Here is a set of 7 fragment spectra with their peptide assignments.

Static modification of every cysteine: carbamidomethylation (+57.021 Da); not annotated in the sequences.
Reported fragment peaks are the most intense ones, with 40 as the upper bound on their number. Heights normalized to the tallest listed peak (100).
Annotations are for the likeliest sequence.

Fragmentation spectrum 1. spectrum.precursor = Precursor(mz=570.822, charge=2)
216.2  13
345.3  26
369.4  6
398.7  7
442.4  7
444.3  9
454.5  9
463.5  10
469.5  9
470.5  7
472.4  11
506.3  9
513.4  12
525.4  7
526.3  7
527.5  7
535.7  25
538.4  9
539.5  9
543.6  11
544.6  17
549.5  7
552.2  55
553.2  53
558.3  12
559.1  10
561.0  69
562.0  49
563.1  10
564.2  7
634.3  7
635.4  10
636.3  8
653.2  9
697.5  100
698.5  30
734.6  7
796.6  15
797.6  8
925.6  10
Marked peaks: y4 at 472.4 | y6 at 697.5 | y7 at 796.6 | y7^2+ at 398.7 | y8 at 925.6 | y8^2+ at 463.5 | y9^2+ at 527.5 | b2 at 216.2 | b3 at 345.3 | b4 at 444.3 | y6 isotope at 698.5 | y7 isotope at 797.6
Peptide matches: {"SQEVPKPISR": "99%"}
Backbone bonds with an ion: 5 of 9; Source protein: LIM domain and actin-binding protein 1 (CGI_10012729, K1QT91); Order not shown by the fragments: P5-K6, P7-R10

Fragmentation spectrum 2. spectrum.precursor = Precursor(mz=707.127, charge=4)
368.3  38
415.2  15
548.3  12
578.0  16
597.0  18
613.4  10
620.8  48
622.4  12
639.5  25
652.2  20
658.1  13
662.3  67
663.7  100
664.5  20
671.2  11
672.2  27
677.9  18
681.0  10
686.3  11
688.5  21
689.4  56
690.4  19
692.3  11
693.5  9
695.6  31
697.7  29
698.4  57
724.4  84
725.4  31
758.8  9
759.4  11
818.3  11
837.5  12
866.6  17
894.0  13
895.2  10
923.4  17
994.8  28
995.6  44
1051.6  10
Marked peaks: y7 at 724.4 | y8 at 837.5 | b13^2+ at 639.5 | b16^2+ at 759.4 | b19^2+ at 866.6 | b21^3+ at 620.8 | b22^3+ at 663.7 | b23^2+ at 1051.6 | b27^3+ at 818.3 | b29^3+ at 894.0 | y7 isotope at 725.4
Peptide matches: {"TAHSVVRPASEAAPAASGAGAELPPGVNIK": "90%"}
Backbone bonds with an ion: 8 of 29; Source protein: Coronin (A0A8W8KCS6); Order not shown by the fragments: T1-A13, P14-A16, S17-A19, G20-A21, P24-V27, N28-I29

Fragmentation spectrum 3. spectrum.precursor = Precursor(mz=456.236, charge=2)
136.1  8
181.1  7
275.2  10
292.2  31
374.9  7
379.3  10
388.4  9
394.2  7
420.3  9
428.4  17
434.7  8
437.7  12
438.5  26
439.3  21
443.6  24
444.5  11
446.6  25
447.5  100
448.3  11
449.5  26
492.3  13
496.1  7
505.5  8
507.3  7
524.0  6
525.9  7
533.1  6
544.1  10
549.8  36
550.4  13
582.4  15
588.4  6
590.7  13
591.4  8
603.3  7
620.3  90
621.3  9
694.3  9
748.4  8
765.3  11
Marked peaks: y3 at 379.3 | y4 at 492.3 | y5 at 620.3 | y6^2+ at 374.9 | b2 at 292.2 | b3 at 420.3 | b6 at 765.3 | y5-NH3 at 603.3 | b2-NH3 at 275.2 | y6 or b6-NH3 at 748.4 | p-H2O^2+ at 447.5 | y5 isotope at 621.3
Peptide matches: {"YQQIMTK": "99%"}
Backbone bonds with an ion: 5 of 6; Order not shown by the fragments: M5-T6

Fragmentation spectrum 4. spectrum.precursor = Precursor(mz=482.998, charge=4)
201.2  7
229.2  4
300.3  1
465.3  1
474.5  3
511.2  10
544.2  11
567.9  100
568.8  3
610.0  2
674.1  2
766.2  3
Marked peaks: y12^2+ at 766.2 | y12^3+ at 511.2 | y14^3+ at 567.9 | b2 at 229.2 | b3 at 300.3 | a2 at 201.2 | y4-NH3 or y13^3+ at 544.2
Peptide matches: {"DIAVAIQDYIHEEEKR": "90%"}
Backbone bonds with an ion: 3 of 15; Order not shown by the fragments: D1-I2, A5-R16

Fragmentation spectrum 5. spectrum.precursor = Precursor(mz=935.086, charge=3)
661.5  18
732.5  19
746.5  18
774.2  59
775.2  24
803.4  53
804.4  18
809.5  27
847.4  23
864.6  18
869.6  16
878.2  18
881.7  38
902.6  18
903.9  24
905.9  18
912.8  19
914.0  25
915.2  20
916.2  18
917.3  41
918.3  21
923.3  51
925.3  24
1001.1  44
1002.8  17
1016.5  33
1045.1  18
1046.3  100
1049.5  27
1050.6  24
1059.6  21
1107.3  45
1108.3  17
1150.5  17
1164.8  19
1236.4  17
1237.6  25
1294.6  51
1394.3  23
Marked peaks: y7 at 661.5 | y9 at 847.4 | y11 at 1049.5 | y12 at 1150.5 | y13 at 1237.6 | y14 at 1294.6 | y20^2+ at 1001.1 | b7 at 803.4 | b16^2+ at 878.2 | b13-H2O^2+ at 746.5 | b7 isotope at 804.4
Peptide matches: {"QRGDNTMPFFESVGSTSDGEGEGTLGK": "90%"}
Backbone bonds with an ion: 7 of 26; Order not shown by the fragments: Q1-M7, P8-V13, S17-D18, G19-E20, G21-K27

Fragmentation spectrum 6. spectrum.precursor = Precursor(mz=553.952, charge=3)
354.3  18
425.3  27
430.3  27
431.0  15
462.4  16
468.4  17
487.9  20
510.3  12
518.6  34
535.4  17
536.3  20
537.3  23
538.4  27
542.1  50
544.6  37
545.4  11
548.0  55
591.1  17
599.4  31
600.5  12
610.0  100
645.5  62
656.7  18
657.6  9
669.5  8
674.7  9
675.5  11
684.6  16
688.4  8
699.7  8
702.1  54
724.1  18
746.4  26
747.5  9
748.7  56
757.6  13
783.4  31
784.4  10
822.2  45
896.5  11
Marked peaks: y4 at 462.4 | y5 at 599.4 | y6 at 746.4 | y7^2+ at 430.3 | y8^2+ at 487.9 | y10^2+ at 610.0 | y11^2+ at 645.5 | y12^2+ at 702.1 | b5-H2O at 537.3 | b5-NH3 at 538.4 | b13^2+ or y13-H2O^2+ at 757.6 | p-H2O^3+ at 548.0 | y5 isotope at 600.5 | y6 isotope at 747.5
Peptide matches: {"QELAIMDLFHSVEK": "99%"}
Backbone bonds with an ion: 8 of 13; Order not shown by the fragments: Q1-E2, I5-M6, S11-K14

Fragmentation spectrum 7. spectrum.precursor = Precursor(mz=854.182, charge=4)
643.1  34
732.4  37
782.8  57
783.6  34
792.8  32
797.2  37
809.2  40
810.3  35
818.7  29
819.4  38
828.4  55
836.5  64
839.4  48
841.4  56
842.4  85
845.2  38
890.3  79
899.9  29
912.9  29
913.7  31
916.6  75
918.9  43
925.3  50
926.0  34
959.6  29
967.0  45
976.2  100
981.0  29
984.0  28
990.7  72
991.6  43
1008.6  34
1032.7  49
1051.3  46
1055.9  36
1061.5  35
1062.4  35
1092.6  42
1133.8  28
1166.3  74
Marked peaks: y16^2+ at 839.4 | y17^2+ at 890.3 | y19^2+ at 976.2 | y20^2+ at 1032.7 | b10 at 1092.6 | b15^2+ at 818.7 | y26-H2O^3+ at 912.9 | y28-H2O^3+ at 984.0 | b18-H2O^2+ at 981.0 | b17^2+ or y18^2+ at 925.3
Peptide matches: {"VMTDNVLFDGEEITATIEESSLVGAVASKPYK": "90%"}
Backbone bonds with an ion: 5 of 31; Order not shown by the fragments: V1-G10, T14-A15, I17-K32

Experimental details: Organism of origin: Magallana gigas. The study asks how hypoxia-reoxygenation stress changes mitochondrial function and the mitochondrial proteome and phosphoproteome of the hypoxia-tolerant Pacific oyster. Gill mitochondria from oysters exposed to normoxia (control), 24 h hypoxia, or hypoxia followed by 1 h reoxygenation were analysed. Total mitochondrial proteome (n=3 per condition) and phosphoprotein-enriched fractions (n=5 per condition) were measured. Proteins were proteolysed with trypsin. MS2 resolution: low (0.5 m/z tolerance).